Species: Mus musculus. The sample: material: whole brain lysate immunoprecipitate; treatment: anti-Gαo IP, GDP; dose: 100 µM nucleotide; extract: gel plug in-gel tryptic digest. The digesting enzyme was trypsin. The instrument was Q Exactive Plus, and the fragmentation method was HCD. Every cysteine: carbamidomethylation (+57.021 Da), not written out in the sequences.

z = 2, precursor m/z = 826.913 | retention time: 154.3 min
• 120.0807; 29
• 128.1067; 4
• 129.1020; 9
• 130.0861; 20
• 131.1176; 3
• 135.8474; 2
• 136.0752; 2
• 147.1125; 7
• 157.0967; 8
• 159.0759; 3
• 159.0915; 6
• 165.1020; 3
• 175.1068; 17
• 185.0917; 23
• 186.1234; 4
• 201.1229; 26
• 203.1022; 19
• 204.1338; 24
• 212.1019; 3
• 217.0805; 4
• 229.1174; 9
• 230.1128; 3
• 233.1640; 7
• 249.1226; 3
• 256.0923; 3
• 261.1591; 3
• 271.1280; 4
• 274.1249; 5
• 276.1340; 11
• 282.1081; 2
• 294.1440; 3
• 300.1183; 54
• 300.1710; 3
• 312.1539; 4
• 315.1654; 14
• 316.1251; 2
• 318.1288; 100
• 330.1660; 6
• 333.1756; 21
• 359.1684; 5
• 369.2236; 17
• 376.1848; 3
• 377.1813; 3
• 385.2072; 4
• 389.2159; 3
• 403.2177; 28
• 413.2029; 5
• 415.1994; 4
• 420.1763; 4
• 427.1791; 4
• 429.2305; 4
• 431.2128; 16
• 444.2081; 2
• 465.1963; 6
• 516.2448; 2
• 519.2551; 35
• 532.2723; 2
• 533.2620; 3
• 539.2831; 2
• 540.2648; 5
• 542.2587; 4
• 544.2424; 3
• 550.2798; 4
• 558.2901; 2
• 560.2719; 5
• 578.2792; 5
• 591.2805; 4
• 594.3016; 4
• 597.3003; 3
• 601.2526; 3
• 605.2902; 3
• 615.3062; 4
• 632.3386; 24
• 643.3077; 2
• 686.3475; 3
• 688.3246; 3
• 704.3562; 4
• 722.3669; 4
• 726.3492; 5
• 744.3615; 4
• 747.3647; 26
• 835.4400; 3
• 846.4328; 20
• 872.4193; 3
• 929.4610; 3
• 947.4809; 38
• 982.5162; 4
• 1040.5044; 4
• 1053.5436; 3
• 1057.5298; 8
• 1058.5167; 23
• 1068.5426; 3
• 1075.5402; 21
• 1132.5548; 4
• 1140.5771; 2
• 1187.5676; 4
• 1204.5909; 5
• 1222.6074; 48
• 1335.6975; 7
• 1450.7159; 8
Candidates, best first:
#1 TTDIFQTVDLWEGK, probability 0.99
Formula: C75H113N17O25; Bond coverage: 12 of 13; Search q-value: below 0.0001; Residues the ladder does not order: none
Interpreted peaks: 318.1288 [b3]; 300.1183 [b3-H2O]; 1222.6074 [y10]; 947.4809 [y8]; 519.2551 [y4]; 120.0807 [immonium F]; 403.2177 [a4]; 201.1229 [TV internal]; 747.3647 [y6]; 632.3386 [y5]; 204.1338 [y2]; 185.0917 [b2-H2O]; 1058.5167 [y9-NH3]; 333.1756 [y3]; 1075.5402 [y9]; 846.4328 [y7]; 130.0861 [y1-NH3]; 203.1022 [b2]; 175.1068 [a2]; 431.2128 [b4]; 315.1654 [y3-H2O]; 276.1340 [FQ internal]; 129.1020 [y1-H2O]; 229.1174 [DI internal]; 1057.5298 [y9-H2O]; 1450.7159 [y12]; 147.1125 [y1]; 233.1640 [IF-CO internal]; 1335.6975 [y11]; 159.0915 [immonium W]; 330.1660 [TDI internal]; 1204.5909 [y10-H2O]; 413.2029 [b4-H2O]; 578.2792 [b5]; 359.1684 [FQT-H2O internal]; 560.2719 [b5-H2O]; 429.2305 [TVDL internal]; 217.0805 [TD internal]; 615.3062 [y5-NH3]; 415.1994 [DLW internal]; 312.1539 [TDI-H2O internal]; 186.1234 [y2-H2O]; 376.1848 [DIF internal]; 389.2159 [IFQ internal]; 377.1813 [FQT internal]; 688.3246 [b6-H2O]; 212.1019 [QT-H2O internal]; 261.1591 [IF internal]; 300.1710 [LW internal]; 544.2424 [DLWE internal]; 230.1128 [QT internal]; 444.2081 [QTVD internal]